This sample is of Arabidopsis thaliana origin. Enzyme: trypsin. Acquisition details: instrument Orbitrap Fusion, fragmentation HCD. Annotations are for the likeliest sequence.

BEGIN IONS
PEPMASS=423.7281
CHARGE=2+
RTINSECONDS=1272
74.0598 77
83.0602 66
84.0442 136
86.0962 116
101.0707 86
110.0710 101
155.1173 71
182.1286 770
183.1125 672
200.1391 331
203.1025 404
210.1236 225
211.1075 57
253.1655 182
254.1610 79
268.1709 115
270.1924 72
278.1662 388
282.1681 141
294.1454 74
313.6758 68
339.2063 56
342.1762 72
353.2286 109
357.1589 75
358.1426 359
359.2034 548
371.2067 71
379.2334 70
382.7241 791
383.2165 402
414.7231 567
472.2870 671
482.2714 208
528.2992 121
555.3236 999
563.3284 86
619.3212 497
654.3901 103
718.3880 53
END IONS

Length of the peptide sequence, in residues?
7 residues in total.

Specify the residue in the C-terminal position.
Serine, i.e. S.

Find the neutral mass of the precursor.
845.442 Da, found by subtracting 1.00728 from the m/z and multiplying the difference by 2.

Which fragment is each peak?
203.1025: y2, 359.2034: y3, 472.2870: y4, 619.3212: y5, 718.3880: y6, 371.2067: b6^2, 342.1762: y3-NH3, 555.3236: y5-CH4SO, 654.3901: y6-CH4SO, 210.1236: b2-H2O, 211.1075: b2-NH3, 357.1589: b3-H2O, 358.1426: b3-NH3, 313.6758: b5-H2O^2, 101.0707: a1, 200.1391: a2, 414.7231: parent-H2O^2, 254.1610: int RP, 270.1924: int IR, 84.0442: imm Q-NH3, 86.0962: imm L/I

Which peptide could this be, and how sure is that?
QVM[+15.9949]IRPS, 0.99

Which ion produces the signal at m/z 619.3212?
m/z 619.3212 = y5; the last 5 residues (MIRPS), charge 1+.

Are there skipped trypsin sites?
Zero.

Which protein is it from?
Small ribosomal subunit protein uS8z/uS8w (RPS15AA, P42798), residues 24 to 30; it is shared, with other genes numbering 6.

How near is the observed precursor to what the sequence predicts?
Compared with the calculated m/z (423.7287), the error amounts to -1.5 ppm.